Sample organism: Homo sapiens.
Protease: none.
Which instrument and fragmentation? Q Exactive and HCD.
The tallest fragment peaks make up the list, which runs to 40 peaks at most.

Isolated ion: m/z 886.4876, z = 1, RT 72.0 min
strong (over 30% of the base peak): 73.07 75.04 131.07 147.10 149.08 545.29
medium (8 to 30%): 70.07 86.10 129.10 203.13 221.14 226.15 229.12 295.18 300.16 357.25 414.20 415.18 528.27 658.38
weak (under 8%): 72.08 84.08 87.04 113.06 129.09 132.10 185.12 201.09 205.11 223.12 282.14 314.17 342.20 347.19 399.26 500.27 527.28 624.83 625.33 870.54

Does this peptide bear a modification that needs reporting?
No reportable modification.

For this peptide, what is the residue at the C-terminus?
Leucine or isoleucine (L/I)

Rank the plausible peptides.
1) VEIPTTNL (prob. 99%)

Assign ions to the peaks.
132.10 -> y1, 347.19 -> y3, 545.29 -> y5, 658.38 -> y6, 229.12 -> b2, 342.20 -> b3, 527.28 -> y5-H2O, 528.27 -> y5-NH3, 282.14 -> PTT-H2O internal, 300.16 -> PTT internal, 414.20 -> PTTN internal, 70.07 -> Imm-P, 72.08 -> Imm-V, 86.10 -> Imm-L/I